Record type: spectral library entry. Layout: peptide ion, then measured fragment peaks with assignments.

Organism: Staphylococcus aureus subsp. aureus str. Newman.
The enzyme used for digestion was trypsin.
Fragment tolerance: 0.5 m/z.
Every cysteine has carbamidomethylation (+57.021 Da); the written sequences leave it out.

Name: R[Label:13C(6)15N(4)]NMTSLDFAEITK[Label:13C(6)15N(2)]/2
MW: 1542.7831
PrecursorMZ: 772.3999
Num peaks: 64
256.2 8 y2
369.3 13 y3
386.2 9
488.4 7 b8++
498.3 9 y4
500.4 5
501.4 5
514.8 5
515.5 7
523.9 11 b9++
569.3 9 y5
579.1 6
588.6 6 b10++
595.2 7
596.2 7
613.5 11
629.7 8
630.5 13
678.1 17
686.8 45
687.5 10
695.4 15 b6-H2O or b12++
713.5 11 b6
716.4 48 y6
741.3 9
745.7 10
751.1 9
754.5 44
763.3 68 p-H2O++
764.1 22
801.4 19
802.5 17
810.6 7 b7-H2O
827.7 9
828.5 83 b7
829.6 7 b7 13C
831.6 6 y7
872.1 5
912.6 6
929.5 28
930.5 32
931.6 7
945.6 5
965.7 6
975.6 21 b8
976.6 6 b8 13C
1031.7 5 y9
1043.6 11
1046.7 27 b9
1157.7 16 b10-H2O
1158.8 15
1174.7 7
1175.7 100 b10
1176.7 21 b10 13C
1259.7 10
1260.7 11 a11
1288.8 55 b11
1289.8 11 b11 13C
1371.8 9 b12-H2O
1372.8 5
1377.8 5 y12
1389.9 24 b12
1390.9 7 b12 13C
1407.8 8
Est. probability: 0.99

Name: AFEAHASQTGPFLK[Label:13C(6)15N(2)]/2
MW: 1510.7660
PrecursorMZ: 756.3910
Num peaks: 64
372.1 7
440.1 7
454.2 9
466.3 32
471.2 20
489.3 20
492.2 9
528.2 18 a5
547.2 25
556.3 26 b5
569.5 25 y5
570.4 25
580.4 20
582.7 24
583.4 22
627.2 33 b6
638.4 27
641.3 24
647.3 22 y12++
669.4 27
670.4 49 y6
695.4 50
721.3 65 y13++
729.6 18
738.2 67
739.2 34
747.1 48 p-H2O++
747.9 22
781.4 14 y7-NH3
798.5 16 y7
799.4 13
816.5 11
823.6 12
824.4 99 b8-H2O
825.5 19 b8-H2O 13C
842.4 16 b8
884.7 12
885.5 63 y8
886.6 19 y8 13C
923.5 91
924.7 51
925.5 14
938.5 11
943.5 17 b9
955.9 13
956.6 93 y9
957.6 20 y9 13C
1022.6 100
1023.5 43
1026.8 10
1028.6 10
1041.6 6
1046.4 13
1093.6 42 y10
1094.6 14 y10 13C
1121.8 8
1164.8 16 y11
1165.8 7 y11 13C
1208.7 8
1244.7 10 b12
1296.8 8
1309.7 7
1326.8 10
1357.7 16 b13
Est. probability: 0.99

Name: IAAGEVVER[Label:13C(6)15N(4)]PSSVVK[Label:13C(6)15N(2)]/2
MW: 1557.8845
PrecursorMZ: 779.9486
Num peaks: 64
254.1 4
311.1 9
355.3 6
424.4 13 b5-H2O
431.3 4
442.3 4 b5
452.2 17
453.5 4
487.4 5
509.6 4
527.5 4 y5
537.4 4
538.5 4
544.3 12
553.5 6
555.5 4
598.6 6
608.4 6
623.6 9
624.5 16 y6
630.4 9
650.6 17
652.6 8 y12++
680.8 15
688.0 35 y13++
723.6 20 y14++
738.6 40
747.3 56
748.0 25
761.7 46
762.5 32
770.7 100 p-H2O++
790.5 13 y7
821.5 13
822.4 8
835.6 5
836.6 4
851.6 6
852.7 11
901.7 4 y8-H2O
918.7 5 b9-NH3
919.7 19 y8
935.7 20 b9
956.7 4
967.6 7
991.6 5
1018.0 5
1018.8 18 y9
1019.8 4 y9 13C
1037.7 5
1038.7 6
1043.8 4
1106.6 19
1107.7 8
1116.8 6
1117.8 14 y10
1118.8 5 y10 13C
1256.6 4
1303.9 5 y12
1305.9 17 b13
1306.8 5 b13 13C
1375.0 5 y13
1404.9 26 b14
1405.9 6 b14 13C
Est. probability: 0.99

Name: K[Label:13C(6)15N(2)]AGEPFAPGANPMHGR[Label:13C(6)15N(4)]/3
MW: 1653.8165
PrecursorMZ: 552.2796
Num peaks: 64
185.1 4 y1
201.1 2
226.3 2
242.2 3 y2
252.2 2
268.3 3
295.0 3
304.2 22 y5++
312.3 3
316.3 4
340.2 15 y10+++
341.3 4
352.5 5
361.3 8 y3-H2O or y6++
376.3 5 b4-H2O
379.2 20 y3
394.3 10 b4
399.4 5
450.6 13
459.2 8
465.4 13
473.9 100 y9++
509.5 14 y10++
524.6 16
534.5 50
537.1 15
540.4 28
543.2 65
543.9 43
606.4 6
607.4 65 y5
608.4 11 y5 13C
622.7 7
630.7 12
631.6 46 y12++
638.5 14 b6
639.5 5 b6 13C
691.6 10
707.2 10
708.4 9
709.5 68 b7
710.5 20 b7 13C
721.4 20 y6
724.3 15 y14++
760.1 50 y15++
761.0 5
798.6 4
819.6 5
820.7 5
837.7 5
849.6 7 y8
853.7 3
860.5 3
863.6 7 b9
918.6 2
934.7 14 b10
935.6 4 b10 13C
945.8 2
946.7 20 y9
947.7 5 y9 13C
949.7 5
950.7 4
1048.7 12 b11
1049.7 8 b11 13C
Est. probability: 0.99